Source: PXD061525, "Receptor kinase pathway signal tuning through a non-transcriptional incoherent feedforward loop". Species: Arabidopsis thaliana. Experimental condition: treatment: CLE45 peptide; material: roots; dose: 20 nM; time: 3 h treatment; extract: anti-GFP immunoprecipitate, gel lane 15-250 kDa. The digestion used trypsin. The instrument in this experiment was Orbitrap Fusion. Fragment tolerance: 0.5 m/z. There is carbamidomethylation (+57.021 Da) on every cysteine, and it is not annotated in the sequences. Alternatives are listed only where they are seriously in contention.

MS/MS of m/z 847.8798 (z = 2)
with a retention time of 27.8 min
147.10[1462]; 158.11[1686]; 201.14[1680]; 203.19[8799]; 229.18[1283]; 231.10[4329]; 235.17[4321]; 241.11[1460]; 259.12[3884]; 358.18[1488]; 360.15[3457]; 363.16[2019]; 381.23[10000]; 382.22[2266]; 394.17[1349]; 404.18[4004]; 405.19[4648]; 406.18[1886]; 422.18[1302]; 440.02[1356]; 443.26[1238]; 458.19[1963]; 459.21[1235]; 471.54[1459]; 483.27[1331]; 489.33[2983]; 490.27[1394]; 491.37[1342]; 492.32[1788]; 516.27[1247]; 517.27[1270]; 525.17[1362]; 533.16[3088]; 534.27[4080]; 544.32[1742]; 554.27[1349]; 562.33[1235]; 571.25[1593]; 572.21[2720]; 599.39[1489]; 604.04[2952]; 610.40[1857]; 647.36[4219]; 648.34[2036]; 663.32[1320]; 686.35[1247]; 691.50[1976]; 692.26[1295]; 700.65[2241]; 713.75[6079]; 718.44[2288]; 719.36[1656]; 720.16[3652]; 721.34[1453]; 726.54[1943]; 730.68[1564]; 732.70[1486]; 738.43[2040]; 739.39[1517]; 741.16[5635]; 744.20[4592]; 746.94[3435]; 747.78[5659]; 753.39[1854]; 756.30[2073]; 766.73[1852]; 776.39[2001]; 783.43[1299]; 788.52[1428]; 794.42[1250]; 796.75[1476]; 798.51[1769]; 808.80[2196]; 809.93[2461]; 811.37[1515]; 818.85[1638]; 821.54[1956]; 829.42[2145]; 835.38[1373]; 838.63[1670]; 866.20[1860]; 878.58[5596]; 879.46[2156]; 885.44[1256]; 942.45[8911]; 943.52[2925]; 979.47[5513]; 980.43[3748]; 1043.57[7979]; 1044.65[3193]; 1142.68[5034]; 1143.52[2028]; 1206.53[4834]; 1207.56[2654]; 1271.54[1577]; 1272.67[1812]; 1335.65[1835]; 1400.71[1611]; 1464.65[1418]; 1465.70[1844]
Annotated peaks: 147.10 y1+ | 381.23 y3+ | 610.40 y5+ | 738.43 y6+ | 885.44 y7+ | 443.26 y7++ | 942.45 y8+ | 1043.57 y9+ | 1206.53 y10+ | 1335.65 y11+ | 1464.65 y12+ | 231.10 b2+ | 360.15 b3+ | 489.33 b4+ | 753.39 b6+ | 363.16 y3-H2O+ | 203.19 a2+ | 382.22 y3+ iso1 | 943.52 y8+ iso1 | 1044.65 y9+ iso1 | 1207.56 y10+ iso1
Putative peptide: MVEEYTGM[Oxidation]QTQPHK (secure)
Modifications: oxidation on M8; Monoisotopic mass: 1693.7440 Da; Matched intensity: 30%; Cleavages seen: 10 of 13; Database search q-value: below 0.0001; Precursor neutral mass: 1693.745 Da; Order not shown by the fragments: M1-V2, T10-Q11, P12-H13